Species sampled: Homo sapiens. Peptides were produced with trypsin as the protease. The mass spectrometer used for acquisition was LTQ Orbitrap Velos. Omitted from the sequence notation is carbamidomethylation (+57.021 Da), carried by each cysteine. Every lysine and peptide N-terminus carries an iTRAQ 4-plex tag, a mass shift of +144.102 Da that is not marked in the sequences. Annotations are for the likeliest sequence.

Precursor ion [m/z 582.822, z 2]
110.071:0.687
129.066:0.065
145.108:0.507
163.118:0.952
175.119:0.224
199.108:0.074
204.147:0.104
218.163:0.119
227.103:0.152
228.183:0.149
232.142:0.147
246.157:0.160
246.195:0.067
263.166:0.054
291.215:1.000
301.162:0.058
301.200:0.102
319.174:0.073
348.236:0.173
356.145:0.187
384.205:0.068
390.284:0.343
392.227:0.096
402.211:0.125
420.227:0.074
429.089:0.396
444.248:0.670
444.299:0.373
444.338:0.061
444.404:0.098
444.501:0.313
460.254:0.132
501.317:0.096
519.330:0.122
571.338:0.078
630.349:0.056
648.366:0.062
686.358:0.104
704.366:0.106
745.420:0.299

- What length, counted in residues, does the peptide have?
  8 residues.

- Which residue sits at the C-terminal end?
  Lysine, symbol K.

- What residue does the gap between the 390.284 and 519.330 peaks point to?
  Subtraction gives 129.046, which matches the residue mass of glutamate (E) (129.043).

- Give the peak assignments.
  m/z 291.215: y1
m/z 390.284: y2
m/z 519.330: y3
m/z 648.366: y4
m/z 745.420: y5
m/z 232.142: b1
m/z 319.174: b2
m/z 420.227: b3
m/z 501.317: y3-H2O
m/z 301.162: b2-H2O
m/z 402.211: b3-H2O
m/z 204.147: a1
m/z 392.227: a3
m/z 356.145: PEE internal
m/z 145.108: whole tag

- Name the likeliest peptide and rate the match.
  - SSTPEEVK (very strong, 99%)

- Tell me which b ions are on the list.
  b1, b2 and b3.